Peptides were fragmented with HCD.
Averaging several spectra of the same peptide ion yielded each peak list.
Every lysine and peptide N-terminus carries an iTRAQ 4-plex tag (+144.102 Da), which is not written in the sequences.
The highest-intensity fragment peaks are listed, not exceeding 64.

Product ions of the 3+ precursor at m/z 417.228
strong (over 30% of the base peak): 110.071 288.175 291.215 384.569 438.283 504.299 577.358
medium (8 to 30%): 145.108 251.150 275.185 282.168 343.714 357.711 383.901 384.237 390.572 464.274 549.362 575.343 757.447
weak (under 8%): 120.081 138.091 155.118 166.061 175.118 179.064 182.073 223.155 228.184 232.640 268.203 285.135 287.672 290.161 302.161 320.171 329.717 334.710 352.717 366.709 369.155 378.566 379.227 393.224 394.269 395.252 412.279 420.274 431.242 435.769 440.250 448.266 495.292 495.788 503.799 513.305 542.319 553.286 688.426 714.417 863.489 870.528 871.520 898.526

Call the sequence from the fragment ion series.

Given a precursor m/z of 417.228 and a charge of 3+, the neutral mass equals 1248.662 Da.

With water plus a proton (19.018) as the starting point, the y ladder from the C-terminus reads:
y1 291.215: +272.197 = K(+144.10)
y2 438.283: +147.068 = F
y3 575.343: +137.060 = H
y4 688.426: +113.083 = L/I
Remainder from the last y ion to MH+: 561.24 = residues not identified by this step

b ladder, read from the N-terminal end, beginning with a proton (1.007):
b1 282.168: +281.161 = H with the terminal +144.10
b2 395.252: +113.084 = L/I

Between the cleavages of b 395.252 and y 688.426, by the precursor mass: 167.00 = S(+79.97)

Calculated mass 1248.662 Da; matched peptide HIS(+79.97)IHFK. Telling L from I takes more than these masses.

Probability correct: 99%
Annotation: prec-H3PO4+++ (384.57); y2+ (438.28); imm(H) (110.07); y3++ (288.18); y1+ (291.22); b4-H3PO4+ (577.36); b5-H3PO4++ (357.71); int(IH) (251.15); b3-H3PO4+ (464.27); y3+ (575.34); intact tag (145.11); y5-H3PO4+ (757.45); b1+ (282.17); int(IH-CO) (223.16); y5-H3PO4++ (379.23); y6-H3PO4++ (435.77); imm(F) (120.08); b2+ (395.25); y6-H3PO4+ (870.53); y4+ (688.43); b5-H3PO4+ (714.42); b3-H3PO4++ (232.64); int(HF) (285.14); y2-H2O+ (420.27); b6-H3PO4++ (431.24); y6-H3PO4+ iso1 (871.52)